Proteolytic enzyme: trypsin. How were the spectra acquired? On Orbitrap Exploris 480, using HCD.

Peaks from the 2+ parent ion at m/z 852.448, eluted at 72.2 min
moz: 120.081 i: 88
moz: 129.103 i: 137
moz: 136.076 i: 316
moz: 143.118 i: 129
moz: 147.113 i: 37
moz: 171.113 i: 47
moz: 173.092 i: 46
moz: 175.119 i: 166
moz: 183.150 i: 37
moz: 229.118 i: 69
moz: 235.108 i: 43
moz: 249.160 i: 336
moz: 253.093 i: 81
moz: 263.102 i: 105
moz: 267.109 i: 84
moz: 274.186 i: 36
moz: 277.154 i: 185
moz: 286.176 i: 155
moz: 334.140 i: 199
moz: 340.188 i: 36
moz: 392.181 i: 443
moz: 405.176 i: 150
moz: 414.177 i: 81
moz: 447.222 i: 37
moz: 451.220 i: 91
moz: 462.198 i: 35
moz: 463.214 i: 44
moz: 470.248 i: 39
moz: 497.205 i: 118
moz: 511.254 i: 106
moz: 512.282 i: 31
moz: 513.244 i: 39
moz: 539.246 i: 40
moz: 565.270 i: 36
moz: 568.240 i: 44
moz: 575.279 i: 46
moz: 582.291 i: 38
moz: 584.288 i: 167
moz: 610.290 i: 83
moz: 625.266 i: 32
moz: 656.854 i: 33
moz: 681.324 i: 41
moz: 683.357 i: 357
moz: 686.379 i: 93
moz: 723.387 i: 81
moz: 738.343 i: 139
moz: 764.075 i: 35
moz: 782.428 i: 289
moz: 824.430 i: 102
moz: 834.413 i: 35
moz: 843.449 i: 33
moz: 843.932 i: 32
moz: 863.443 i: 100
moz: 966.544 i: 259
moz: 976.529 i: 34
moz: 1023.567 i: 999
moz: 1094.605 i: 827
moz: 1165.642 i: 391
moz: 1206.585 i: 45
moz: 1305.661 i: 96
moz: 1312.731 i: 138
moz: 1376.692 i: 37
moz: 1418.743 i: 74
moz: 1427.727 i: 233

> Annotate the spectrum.
120.081 immonium F, 136.076 immonium Y, 143.118 internal GI-CO, 171.113 internal GI, 175.119 y1, 229.118 internal ID, 235.108 internal DF-CO, 249.160 a2, 263.102 internal DF, 277.154 b2, 334.140 internal DFA, 392.181 b3, 405.176 internal DFAA, 447.222 internal IDFA, 470.248 y4, 511.254 a4, 512.282 y10++, 539.246 b4, 582.291 a5, 584.288 y5, 610.290 b5, 656.854 y13++, 681.324 b6, 683.357 y6, 738.343 b7, 782.428 y7, 843.449 prec-H2O++, 843.932 prec-NH3++, 966.544 y9, 1023.567 y10, 1094.605 y11, 1165.642 y12, 1312.731 y13, 1427.727 y14

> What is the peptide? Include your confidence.
YIDFAAGIAVVNTGHR
Conf.: 99%

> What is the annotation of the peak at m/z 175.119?
The m/z 175.119 peak is y1, meaning the last residue (R), charge 1+.

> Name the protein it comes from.
4-aminobutyrate aminotransferase apoenzyme (Pden_2338, A1B4I5), residues 40 to 55.

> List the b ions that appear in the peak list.
b2, b3, b4, b5, b6 and b7.